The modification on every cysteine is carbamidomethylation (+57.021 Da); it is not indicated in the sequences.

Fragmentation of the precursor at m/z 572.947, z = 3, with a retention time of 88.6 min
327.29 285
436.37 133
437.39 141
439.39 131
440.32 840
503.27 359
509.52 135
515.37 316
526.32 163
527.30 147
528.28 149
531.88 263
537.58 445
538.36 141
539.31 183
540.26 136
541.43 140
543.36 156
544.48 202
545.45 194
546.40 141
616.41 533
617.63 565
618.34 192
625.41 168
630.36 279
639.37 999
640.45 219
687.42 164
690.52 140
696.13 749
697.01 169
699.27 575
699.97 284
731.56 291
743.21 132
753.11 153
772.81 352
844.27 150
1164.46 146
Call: GDFYTAHGEDALLAAR[+10.0083] [confident]
Formula: C69[13C]6H111N17[15N]4O25; Monoisotopic mass: 1715.8143 Da; Explained intensity: 50%; Bond coverage: 8 of 15; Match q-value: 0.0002; Protein match: DNA mismatch repair protein Msh2 (MSH2, P43246); Position in protein: 40-55; Taxon: Homo sapiens; Residues whose order the peaks leave open: G1-D2, T5-A6, H7-A11, A15-R16
Peaks accounted for:
m/z 327.29: y3 +AAR[+10.0083]
m/z 440.32: y4 +L
m/z 531.88: y10^2
m/z 617.63: y12^2 +TA
m/z 699.27: y13^2 +Y
m/z 772.81: y14^2 +F
m/z 1164.46: b11
m/z 639.37: b12^2 +L
m/z 696.13: b13^2 +L
m/z 731.56: b14^2 +A
m/z 690.52: y13-H2O^2
m/z 630.36: b12-H2O^2

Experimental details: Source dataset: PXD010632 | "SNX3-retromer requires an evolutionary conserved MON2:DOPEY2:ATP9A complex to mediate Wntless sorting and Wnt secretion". The sample material stems from Homo sapiens. Experimental condition: strain: RPE-1; material: cell lysate; extract: GFP nanotrap immunoprecipitation; silac channels: GFP (light), GFP-SNX3 (medium), GFP-SNX12 (heavy). The proteins had been digested by trypsin. Mass spectrometer: LTQ Orbitrap Velos. Fragmentation method: CID. The fragment scans are low resolution (about ±0.5 m/z).